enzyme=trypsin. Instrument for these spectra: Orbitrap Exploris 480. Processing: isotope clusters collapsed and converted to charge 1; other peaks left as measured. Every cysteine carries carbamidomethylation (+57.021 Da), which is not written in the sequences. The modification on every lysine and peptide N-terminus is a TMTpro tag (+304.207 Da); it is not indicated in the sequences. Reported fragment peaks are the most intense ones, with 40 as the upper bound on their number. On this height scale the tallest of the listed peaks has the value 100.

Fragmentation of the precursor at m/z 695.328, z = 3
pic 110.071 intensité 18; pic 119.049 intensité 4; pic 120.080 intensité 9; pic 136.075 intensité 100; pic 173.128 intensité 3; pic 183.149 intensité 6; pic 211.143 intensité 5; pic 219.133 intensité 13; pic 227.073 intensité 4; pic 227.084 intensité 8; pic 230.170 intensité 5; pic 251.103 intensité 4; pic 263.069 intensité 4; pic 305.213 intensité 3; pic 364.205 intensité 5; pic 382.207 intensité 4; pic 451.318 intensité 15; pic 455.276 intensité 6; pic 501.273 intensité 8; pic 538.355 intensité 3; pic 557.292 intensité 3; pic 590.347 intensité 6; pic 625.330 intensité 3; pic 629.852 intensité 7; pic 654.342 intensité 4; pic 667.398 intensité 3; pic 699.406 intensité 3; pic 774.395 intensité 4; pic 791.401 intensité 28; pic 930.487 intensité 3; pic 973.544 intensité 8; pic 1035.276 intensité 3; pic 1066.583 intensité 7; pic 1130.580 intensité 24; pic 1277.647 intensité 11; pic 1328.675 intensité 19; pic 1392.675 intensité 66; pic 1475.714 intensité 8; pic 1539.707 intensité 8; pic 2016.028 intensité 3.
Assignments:
- imm(H), 110.071
- imm(F), 120.080
- imm(Y), 136.075
- y2, 219.133
- YS internal, 251.103
- cleaved tag, 305.213
- b3-CH4SO, 590.347
- b3, 654.342
- b4, 791.401
- b9-CH4SO, 1328.675
- b9, 1392.675
- b10-CH4SO, 1475.714
- b10, 1539.707
Peptide candidates: {"M[Oxidation]TTHPVEFEM[Oxidation]YYSL": "90%"}
Modified residues: oxidation on M1 and oxidation on M10
Molecular formula: C88[13C]7H139N17[15N]2O29S2
Calculated mass: 2082.9603 Da
Explained intensity: 64%
Backbone bonds with an ion: 5 of 13
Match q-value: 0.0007
Precursor neutral mass: 2082.962 Da